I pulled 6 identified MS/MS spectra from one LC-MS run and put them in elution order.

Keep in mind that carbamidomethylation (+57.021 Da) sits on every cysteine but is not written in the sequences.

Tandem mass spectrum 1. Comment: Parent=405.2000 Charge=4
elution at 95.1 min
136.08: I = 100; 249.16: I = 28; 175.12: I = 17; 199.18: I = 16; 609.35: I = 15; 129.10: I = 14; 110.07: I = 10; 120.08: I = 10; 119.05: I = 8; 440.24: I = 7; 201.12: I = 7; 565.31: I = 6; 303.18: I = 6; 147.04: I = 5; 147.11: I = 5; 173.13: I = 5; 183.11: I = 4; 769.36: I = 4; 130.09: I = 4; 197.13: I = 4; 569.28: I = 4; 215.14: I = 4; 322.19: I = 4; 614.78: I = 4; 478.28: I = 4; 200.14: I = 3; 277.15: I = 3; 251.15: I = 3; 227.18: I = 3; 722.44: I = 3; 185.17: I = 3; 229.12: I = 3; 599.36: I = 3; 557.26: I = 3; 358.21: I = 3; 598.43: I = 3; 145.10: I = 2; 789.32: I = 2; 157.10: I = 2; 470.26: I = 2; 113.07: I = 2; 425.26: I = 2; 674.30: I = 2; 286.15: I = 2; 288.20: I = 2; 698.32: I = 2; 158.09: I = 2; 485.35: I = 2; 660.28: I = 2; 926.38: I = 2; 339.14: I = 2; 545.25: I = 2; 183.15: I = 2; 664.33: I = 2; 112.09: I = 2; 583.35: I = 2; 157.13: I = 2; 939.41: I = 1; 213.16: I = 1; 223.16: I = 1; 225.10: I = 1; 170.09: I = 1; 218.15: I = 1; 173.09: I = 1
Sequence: YLLDGMRAEEHQR
Estimated confidence: 99%
Matched intensity: 59% | Cleavages seen: 9 of 12 | Protein: Ubiquitin carboxyl-terminal hydrolase 16 (USP16, Q9Y5T5) | Location: 306-318 | Neutral mass: 1616.771 Da
Ions assigned: {"175.12": "y1", "303.18": "y2", "440.24": "y3", "569.28": "y4", "698.32": "y5", "769.36": "y6", "557.26": "y9++", "614.78": "y10++", "277.15": "b2", "158.09": "y1-NH3", "286.15": "y2-NH3", "249.16": "a2", "199.18": "int(LL-CO)", "201.12": "int(LD-CO)", "227.18": "int(LL)", "229.12": "int(LD)", "110.07": "immonium H", "112.09": "immonium R-NH3", "136.08": "immonium Y"}

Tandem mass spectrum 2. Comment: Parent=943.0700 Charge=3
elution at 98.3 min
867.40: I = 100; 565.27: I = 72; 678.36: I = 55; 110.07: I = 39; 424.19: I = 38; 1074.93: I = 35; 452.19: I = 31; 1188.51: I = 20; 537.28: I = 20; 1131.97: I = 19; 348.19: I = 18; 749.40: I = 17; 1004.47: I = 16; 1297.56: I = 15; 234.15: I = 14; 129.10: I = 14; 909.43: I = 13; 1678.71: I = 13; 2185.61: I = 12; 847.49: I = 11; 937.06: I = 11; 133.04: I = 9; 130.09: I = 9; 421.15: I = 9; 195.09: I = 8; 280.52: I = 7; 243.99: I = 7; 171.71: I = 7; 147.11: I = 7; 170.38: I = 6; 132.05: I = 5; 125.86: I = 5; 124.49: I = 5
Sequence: GAEGHLLACSQCSQCYHPYCVNSK as its M+1 isotope
Estimated confidence: 90%
Matched intensity: 80% | Cleavages seen: 10 of 23 | Protein: Histone-lysine N-methyltransferase 2D (KMT2D, O14686) | Location: 1389-1412 | Neutral mass: 2826.188 Da (M+1 peak)
Ions assigned: {"147.11": "y1", "234.15": "y2", "348.19": "y3", "867.40": "y7", "1004.47": "y8", "1074.93": "y17++", "452.19": "b5", "565.27": "b6", "678.36": "b7", "749.40": "b8", "909.43": "b9", "129.10": "y1-H2O", "130.09": "y1-NH3", "424.19": "a5", "537.28": "a6", "937.06": "prec-NH3+++", "195.09": "int(GH)", "421.15": "int(PYC)", "110.07": "immonium H", "133.04": "immonium C(cam)"}

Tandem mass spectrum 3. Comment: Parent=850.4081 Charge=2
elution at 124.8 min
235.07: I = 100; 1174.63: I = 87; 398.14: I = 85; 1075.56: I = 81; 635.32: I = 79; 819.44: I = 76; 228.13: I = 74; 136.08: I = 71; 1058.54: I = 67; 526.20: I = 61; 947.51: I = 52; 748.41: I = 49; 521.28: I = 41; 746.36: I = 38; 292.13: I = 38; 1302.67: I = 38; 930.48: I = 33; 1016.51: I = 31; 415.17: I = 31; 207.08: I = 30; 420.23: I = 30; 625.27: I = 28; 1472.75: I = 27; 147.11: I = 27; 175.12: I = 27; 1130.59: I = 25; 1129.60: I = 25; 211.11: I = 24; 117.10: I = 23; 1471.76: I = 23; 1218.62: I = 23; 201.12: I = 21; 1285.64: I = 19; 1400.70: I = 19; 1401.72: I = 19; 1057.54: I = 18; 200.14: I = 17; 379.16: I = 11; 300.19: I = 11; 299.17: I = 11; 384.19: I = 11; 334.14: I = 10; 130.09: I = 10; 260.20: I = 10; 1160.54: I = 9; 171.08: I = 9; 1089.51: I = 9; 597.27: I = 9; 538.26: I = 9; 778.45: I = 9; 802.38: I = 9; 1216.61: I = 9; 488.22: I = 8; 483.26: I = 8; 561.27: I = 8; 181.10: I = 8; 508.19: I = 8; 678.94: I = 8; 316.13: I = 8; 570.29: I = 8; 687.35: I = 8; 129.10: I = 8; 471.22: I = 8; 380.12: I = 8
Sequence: M[Oxidation]SYQVQQAINTCLK
Estimated confidence: 90%
Matched intensity: 70% | Cleavages seen: 12 of 13 | Protein: Nipped-B-like protein (NIPBL, Q6KC79) | Location: 2363-2376 | Neutral mass: 1698.802 Da
Ions assigned: {"147.11": "y1", "260.20": "y2", "420.23": "y3", "521.28": "y4", "635.32": "y5", "748.41": "y6", "819.44": "y7", "947.51": "y8", "1075.56": "y9", "1174.63": "y10", "235.07": "b2", "398.14": "b3", "526.20": "b4", "625.27": "b5", "129.10": "y1-H2O", "130.09": "y1-NH3", "930.48": "y8-NH3", "1057.54": "y9-H2O", "1058.54": "y9-NH3", "171.08": "b2-CH4SO", "334.14": "b3-CH4SO", "380.12": "b3-H2O", "508.19": "b4-H2O", "561.27": "b5-CH4SO", "1216.61": "b11-CH4SO", "207.08": "a2", "597.27": "a5", "200.14": "int(QV-CO)", "228.13": "int(QV)", "292.13": "int(YQ)", "299.17": "int(AIN)", "379.16": "int(SYQ)", "136.08": "immonium Y"}

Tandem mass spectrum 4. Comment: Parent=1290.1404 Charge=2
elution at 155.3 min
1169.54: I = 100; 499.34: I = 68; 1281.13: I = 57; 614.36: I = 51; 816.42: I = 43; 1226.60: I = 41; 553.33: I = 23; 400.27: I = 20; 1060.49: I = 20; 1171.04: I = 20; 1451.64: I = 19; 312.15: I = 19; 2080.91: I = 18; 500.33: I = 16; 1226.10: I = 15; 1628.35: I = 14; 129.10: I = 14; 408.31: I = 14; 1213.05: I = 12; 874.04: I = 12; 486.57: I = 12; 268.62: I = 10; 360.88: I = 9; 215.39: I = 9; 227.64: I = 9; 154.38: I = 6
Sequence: KLPVDSVFNKFEDEDSDDVPRK
Estimated confidence: 90%
Matched intensity: 78% | Cleavages seen: 9 of 21 | Protein: RNA-binding protein 25 (RBM25, P49756) | Location: 688-709 | Neutral mass: 2578.266 Da
Ions assigned: {"400.27": "y3", "499.34": "y4", "614.36": "y5", "816.42": "y7", "1060.49": "y9", "1451.64": "y12", "1169.54": "y20++", "1226.10": "y21++", "553.33": "b5", "2080.91": "b18", "129.10": "y1-H2O", "1281.13": "prec-H2O++", "312.15": "int(PVD)", "1226.60": "y21++ isotope"}

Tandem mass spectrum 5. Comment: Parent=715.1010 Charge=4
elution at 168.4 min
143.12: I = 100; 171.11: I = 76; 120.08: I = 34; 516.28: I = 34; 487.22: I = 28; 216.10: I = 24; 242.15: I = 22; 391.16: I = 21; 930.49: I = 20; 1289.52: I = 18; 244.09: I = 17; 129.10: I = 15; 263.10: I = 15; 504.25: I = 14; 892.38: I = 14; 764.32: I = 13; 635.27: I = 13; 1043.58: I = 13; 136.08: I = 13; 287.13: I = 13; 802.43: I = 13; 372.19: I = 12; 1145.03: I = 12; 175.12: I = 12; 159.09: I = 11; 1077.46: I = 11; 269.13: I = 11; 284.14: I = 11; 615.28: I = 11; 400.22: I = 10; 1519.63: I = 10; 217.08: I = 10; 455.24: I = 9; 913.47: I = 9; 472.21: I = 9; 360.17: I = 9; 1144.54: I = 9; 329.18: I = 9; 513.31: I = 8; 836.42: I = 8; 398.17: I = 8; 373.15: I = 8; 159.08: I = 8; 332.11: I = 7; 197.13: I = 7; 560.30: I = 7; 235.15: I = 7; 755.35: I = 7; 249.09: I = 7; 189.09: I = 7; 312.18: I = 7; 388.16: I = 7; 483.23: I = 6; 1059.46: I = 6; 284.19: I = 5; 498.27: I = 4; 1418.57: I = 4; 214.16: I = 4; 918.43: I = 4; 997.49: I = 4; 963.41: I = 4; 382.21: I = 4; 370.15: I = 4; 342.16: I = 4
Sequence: AVASQLGLLDEIKTEPDNAQEYCHR
Estimated confidence: 99%
Matched intensity: 47% | Cleavages seen: 15 of 24 | Protein: Zinc finger MYM-type protein 1 (ZMYM1, Q5SVZ6) | Location: 13-37 | Neutral mass: 2856.375 Da
Ions assigned: {"175.12": "y1", "312.18": "y2", "472.21": "y3", "635.27": "y4", "764.32": "y5", "892.38": "y6", "963.41": "y7", "1077.46": "y8", "398.17": "y9+++", "1418.57": "y11", "1519.63": "y12", "1144.54": "y19++", "171.11": "b2", "242.15": "b3", "329.18": "b4", "143.12": "a2", "214.16": "a3", "159.08": "int(AS)", "216.10": "int(SQ)", "269.13": "int(ASQ-H2O)", "287.13": "int(ASQ)", "400.22": "int(ASQL)", "136.08": "immonium Y"}

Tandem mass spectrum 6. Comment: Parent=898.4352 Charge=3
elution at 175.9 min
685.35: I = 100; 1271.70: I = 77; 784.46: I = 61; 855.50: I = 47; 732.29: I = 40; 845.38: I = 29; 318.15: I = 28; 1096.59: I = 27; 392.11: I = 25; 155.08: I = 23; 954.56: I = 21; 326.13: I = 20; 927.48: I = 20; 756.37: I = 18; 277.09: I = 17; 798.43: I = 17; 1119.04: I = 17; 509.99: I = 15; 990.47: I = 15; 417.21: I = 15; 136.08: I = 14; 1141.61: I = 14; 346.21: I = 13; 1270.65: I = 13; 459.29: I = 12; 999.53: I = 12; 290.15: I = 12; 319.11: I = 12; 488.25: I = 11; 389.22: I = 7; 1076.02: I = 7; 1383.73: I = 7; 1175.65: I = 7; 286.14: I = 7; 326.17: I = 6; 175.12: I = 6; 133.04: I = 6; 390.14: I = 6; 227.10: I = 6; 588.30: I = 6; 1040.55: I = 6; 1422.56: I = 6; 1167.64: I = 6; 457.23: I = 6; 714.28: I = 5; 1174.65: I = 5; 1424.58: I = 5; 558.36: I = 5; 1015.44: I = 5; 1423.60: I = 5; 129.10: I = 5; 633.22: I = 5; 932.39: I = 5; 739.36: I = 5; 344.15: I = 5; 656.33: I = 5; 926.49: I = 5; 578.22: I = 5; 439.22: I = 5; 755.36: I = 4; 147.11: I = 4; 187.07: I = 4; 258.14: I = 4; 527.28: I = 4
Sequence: M[Oxidation]EDPGSVLSTACGTPGYVAPEVLAQK
Estimated confidence: 99%
Matched intensity: 55% | Cleavages seen: 14 of 25 | Protein: Calcium/calmodulin-dependent protein kinase type 1 (CAMK1, Q14012) | Location: 168-193 | Neutral mass: 2692.284 Da
Ions assigned: {"147.11": "y1", "346.21": "y3", "459.29": "y4", "558.36": "y5", "784.46": "y7", "855.50": "y8", "954.56": "y9", "1174.65": "y11", "1271.70": "y12", "277.09": "b2", "392.11": "b3", "633.22": "b6", "732.29": "b7", "845.38": "b8", "129.10": "y1-H2O", "258.14": "y2-NH3", "714.28": "b7-H2O", "1015.44": "b10-H2O", "155.08": "int(PG)", "227.10": "int(PE)", "318.15": "int(PGY)", "319.11": "int(CGT)", "326.17": "int(PEV)", "390.14": "int(TACG)", "417.21": "int(PGYV)", "488.25": "int(PGYVA)", "133.04": "immonium C(cam)", "136.08": "immonium Y", "1175.65": "y11 isotope"}

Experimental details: Taxon: Homo sapiens. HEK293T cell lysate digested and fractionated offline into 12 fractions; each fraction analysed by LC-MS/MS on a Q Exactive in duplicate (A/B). Experimental condition: strain: HEK293T; material: cells; method: Q Exactive, data-dependent MS/MS. Digest: trypsin. Fragmentation = HCD.